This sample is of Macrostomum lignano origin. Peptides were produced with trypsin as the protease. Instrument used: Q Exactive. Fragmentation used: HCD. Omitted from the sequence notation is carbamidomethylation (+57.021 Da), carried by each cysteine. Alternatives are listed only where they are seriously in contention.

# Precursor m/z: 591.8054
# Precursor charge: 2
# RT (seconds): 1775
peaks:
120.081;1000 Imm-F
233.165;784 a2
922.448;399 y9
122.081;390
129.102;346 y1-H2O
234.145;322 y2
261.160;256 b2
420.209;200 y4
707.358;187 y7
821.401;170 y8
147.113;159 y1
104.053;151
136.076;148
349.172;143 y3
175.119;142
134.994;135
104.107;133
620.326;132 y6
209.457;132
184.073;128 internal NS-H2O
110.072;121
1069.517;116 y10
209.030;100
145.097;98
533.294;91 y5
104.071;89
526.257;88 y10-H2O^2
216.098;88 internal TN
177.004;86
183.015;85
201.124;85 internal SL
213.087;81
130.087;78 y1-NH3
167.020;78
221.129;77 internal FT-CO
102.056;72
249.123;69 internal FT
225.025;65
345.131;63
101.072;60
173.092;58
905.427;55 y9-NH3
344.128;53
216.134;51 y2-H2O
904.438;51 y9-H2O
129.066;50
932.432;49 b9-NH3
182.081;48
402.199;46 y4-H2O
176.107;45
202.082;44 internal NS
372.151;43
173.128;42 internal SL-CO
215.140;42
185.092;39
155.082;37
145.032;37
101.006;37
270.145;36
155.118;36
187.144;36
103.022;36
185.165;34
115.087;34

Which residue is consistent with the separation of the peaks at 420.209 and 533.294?
The separation is 113.085, consistent with leucine or isoleucine (L/I) at residue mass 113.084.

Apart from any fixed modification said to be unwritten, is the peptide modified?
No, there is none to report.

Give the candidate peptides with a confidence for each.
IFTNSSLADSK
Match confidence: confident
Also possible: none

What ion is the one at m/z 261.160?
The ion b2 accounts for m/z 261.160: the first 2 residues (IF), charge 1+.

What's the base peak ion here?
m/z 120.081 represents Imm-F, namely the immonium ion of phenylalanine.

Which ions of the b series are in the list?
b2.

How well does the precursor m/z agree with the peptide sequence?
The m/z should be 591.8037 in theory, so the error is +2.9 ppm.